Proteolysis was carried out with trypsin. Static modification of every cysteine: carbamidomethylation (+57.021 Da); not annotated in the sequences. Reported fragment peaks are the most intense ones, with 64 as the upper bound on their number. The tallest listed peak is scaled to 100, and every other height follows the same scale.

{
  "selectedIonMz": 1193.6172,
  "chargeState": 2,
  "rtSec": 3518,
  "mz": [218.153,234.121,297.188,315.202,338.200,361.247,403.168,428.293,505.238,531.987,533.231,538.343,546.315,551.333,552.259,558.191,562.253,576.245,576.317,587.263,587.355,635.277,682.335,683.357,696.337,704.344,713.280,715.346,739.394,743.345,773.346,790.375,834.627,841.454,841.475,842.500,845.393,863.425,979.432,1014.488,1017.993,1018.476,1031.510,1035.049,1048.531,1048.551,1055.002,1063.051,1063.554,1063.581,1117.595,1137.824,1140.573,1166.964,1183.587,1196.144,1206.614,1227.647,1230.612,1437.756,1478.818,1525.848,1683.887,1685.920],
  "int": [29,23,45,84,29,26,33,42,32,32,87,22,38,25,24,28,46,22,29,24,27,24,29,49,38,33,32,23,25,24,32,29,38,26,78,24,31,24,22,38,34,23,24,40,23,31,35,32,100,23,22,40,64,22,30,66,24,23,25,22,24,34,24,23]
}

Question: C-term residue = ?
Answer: Lysine, written K.

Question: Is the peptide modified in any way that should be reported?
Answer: No, none to report.

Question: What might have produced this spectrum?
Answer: NFGDVGLSAGLQASDLPASASLPAK [0.99]

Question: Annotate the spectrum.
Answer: y2 = 218.153, y3 = 315.202, y4 = 428.293, y9 = 841.475, y13 = 1227.647, y16 = 1525.848, y18 = 1683.887, y23++ = 1063.051, b5 = 533.231, b8 = 790.375, b11 = 1031.510, b13 = 1230.612, b8-NH3 = 773.346, b11-NH3 = 1014.488, a2 = 234.121, a5 = 505.238

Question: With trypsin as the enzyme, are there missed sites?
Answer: No missed cleavages.

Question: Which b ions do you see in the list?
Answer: b5, b8, b11 and b13.